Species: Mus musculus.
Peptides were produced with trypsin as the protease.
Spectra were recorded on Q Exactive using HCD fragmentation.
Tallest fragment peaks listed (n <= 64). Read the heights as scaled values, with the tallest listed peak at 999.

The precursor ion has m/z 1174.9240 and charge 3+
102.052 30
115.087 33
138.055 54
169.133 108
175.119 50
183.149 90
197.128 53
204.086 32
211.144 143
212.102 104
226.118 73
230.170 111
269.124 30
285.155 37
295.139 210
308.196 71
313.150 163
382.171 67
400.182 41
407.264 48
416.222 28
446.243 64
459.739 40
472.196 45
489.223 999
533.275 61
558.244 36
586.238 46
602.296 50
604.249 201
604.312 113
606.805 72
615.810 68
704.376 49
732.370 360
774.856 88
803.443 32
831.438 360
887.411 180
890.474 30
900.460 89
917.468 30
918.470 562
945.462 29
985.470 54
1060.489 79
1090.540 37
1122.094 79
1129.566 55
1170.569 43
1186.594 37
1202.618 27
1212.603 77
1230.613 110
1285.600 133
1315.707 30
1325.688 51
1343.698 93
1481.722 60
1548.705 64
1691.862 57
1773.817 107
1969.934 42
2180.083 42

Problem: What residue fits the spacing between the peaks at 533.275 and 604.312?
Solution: It works out to 71.037, which fits alanine (A) (residue mass 71.037).

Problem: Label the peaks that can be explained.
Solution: 169.133 int(PV-28) | 175.119 y1 | 183.149 int(IP-28) | 197.128 int(PV) | 211.144 int(IP) | 212.102 int(PN) | 226.118 int(PQ) | 230.170 intact tag | 295.139 int(PNT-18) | 308.196 int(PLP) | 313.150 int(PNT) | 400.182 int(SPNT) | 407.264 int(PLPV) | 446.243 b2 | 472.196 y4-17 | 489.223 y4 | 533.275 b3 | 604.249 y5 | 604.312 b4 | 704.376 a5 | 732.370 b5 | 774.856 y11(2+) | 803.443 a6 | 831.438 b6 | 887.411 y13(2+) | 890.474 a7 | 900.460 b7-18 | 918.470 b7 | 945.462 int(PNTC(+57.02)K(+229.16)D) | 985.470 y15(2+) | 1090.540 y17(2+) | 1129.566 b9 | 1202.618 a10 | 1212.603 b10-18 | 1230.613 b10 | 1315.707 a11 | 1325.688 b11-18 | 1343.698 b11 | 1548.705 y11 | 1773.817 y13 | 1969.934 y15 | 2180.083 y17

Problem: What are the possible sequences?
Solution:
- (+229.16)-SESAQVSPNTIPLPVPQPNTC(+57.02)K(+229.16)DN(+0.98)GPC(+57.02)R: 0.99

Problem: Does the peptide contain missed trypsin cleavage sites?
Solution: Missed after K22; count 1.

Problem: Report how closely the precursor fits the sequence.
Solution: Calc. m/z 1174.9289, error -4.2 ppm.

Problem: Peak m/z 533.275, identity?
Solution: The ion at m/z 533.275 is b3, corresponding to the first 3 residues (SES), charge 1+.